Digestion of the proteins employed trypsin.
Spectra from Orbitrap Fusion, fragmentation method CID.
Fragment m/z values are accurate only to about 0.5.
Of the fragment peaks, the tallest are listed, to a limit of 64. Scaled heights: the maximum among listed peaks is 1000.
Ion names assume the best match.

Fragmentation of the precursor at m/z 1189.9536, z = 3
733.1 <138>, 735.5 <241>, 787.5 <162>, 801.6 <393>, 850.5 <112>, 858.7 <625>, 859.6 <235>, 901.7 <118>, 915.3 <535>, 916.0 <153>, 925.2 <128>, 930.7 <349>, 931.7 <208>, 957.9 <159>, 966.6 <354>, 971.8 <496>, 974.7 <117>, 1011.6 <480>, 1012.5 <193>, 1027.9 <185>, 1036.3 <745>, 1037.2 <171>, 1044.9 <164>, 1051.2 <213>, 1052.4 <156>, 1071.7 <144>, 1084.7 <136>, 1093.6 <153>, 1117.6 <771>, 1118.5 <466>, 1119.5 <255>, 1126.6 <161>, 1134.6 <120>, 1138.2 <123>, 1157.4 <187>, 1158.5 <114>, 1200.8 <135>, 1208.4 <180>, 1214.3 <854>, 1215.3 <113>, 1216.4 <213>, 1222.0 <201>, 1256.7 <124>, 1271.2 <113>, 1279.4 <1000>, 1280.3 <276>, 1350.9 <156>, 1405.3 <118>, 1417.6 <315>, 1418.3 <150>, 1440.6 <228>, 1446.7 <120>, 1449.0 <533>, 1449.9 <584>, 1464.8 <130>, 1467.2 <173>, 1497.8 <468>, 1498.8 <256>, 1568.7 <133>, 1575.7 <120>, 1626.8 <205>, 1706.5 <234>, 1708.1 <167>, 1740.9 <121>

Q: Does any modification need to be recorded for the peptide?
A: Yes. Present: a TMT 6/10/11-plex tag on the N-terminus, a TMT 6/10/11-plex tag on K3 and a TMT 6/10/11-plex tag on K26.

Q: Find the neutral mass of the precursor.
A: 3566.839 Da, the result of (m/z minus 1.00728) times 3.

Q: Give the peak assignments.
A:
y6: 735.5
y8: 1011.6
y9: 1126.6
y12: 1440.6
y13: 1497.8
y14: 1626.8
b5: 1071.7
b6: 1200.8
b8: 1464.8
b8²⁺: 733.1
b10²⁺: 858.7
b11²⁺: 915.3
b12²⁺: 971.8
b13²⁺: 1036.3
b15²⁺: 1093.6
b16²⁺: 1157.4
b17²⁺: 1222.0
b18²⁺: 1279.4
b20²⁺: 1417.6
b24²⁺: 1568.7
a3 or b9²⁺: 801.6
y8 M+1: 1012.5
y13 M+1: 1498.8

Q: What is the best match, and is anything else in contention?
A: [TMT6plex]-LEK[TMT6plex]EIETYHNLLEGGQEDFESSGAGK[TMT6plex], probability 0.99

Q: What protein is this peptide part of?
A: Keratin, type I cytoskeletal 9 (KRT9, P35527), residues 447 to 472.

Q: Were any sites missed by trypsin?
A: 1, C-terminal to K3.

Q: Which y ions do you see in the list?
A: y6, y8, y9, y12, y13 and y14.